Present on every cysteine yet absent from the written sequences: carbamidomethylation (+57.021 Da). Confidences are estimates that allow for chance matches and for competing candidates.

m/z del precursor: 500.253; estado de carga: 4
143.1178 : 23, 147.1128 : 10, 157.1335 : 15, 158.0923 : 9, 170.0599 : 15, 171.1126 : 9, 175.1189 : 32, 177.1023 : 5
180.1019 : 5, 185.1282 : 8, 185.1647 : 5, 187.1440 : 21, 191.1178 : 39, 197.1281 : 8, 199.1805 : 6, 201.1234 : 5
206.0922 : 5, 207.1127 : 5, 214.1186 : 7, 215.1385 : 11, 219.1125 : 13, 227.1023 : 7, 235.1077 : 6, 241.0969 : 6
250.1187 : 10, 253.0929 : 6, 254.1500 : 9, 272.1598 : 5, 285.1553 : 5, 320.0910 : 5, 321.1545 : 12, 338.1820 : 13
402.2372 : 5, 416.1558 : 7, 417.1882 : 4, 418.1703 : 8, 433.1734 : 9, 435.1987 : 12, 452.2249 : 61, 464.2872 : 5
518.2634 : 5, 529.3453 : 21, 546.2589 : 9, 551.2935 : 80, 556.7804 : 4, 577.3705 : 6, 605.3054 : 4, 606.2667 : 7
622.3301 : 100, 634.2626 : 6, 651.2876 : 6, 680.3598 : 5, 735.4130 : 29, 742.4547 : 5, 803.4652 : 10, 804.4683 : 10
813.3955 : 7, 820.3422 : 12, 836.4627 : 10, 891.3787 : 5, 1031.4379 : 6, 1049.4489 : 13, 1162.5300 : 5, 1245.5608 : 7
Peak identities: 143.12 is int. GL-CO, 157.13 is int. LA-CO, 158.09 is y1-NH3, 171.11 is int. GL, 175.12 is y1, 185.13 is int. LA, 187.14 is int. LT-CO, 191.12 is a2, 197.13 is int. LT-H2O, 214.12 is int. VN, 215.14 is int. LT, 219.11 is b2, 253.09 is int. DH, 254.15 is int. TGL-H2O, 272.16 is int. TGL, 285.16 is int. AVN, 321.15 is y2-NH3, 338.18 is y2, 416.16 is int. YDH, 435.20 is y3-NH3, 452.22 is y3, 551.29 is y4, 605.31 is y5-NH3, 606.27 is a5, 622.33 is y5, 634.26 is b5, 735.41 is y6, 820.34 is b6, 836.46 is y7, 891.38 is b7, 1031.44 is b9-H2O, 1049.45 is b9, 1162.53 is b10, 1245.56 is b11-H2O
Possible peptides: {"AFYDHWATGLTLAVNYR": "secure, 99%"}
Modified residues: none; Intensity explained: 74%; Protein: Outer membrane protein (VSAL_I1132, B6EJ86); Position in protein: 61-77

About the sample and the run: Organism of origin: Aliivibrio salmonicida LFI1238. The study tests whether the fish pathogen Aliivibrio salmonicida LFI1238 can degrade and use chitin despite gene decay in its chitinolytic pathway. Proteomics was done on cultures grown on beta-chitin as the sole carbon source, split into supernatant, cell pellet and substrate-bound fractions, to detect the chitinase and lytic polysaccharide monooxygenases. Sample details: strain: LFI1238; medium: minimal medium with 1% beta-chitin as sole carbon source; time: mid-exponential phase. Proteolysis was carried out with trypsin. Spectra were recorded on Q Exactive using HCD fragmentation.